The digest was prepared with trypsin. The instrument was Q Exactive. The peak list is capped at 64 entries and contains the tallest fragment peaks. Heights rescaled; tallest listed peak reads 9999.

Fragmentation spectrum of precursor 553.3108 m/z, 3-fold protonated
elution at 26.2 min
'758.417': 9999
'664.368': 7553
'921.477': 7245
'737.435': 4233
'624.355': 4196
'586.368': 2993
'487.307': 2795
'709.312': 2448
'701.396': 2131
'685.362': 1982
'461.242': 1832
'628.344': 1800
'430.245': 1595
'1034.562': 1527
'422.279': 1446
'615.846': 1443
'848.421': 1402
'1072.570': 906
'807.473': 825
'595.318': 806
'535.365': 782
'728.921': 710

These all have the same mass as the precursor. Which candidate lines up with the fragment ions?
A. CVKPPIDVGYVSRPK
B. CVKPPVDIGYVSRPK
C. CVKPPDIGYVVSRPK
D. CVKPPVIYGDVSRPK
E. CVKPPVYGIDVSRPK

D.

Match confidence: secure, 99%
Matched peaks:
ion	m/z
y7	758.417
y12++	664.368
y8	921.477
b7	737.435
b6	624.355
y5	586.368
y4	487.307
y6	701.396
y8++	461.242
y9	1034.562
int(VKPP)	422.279
y11++	615.846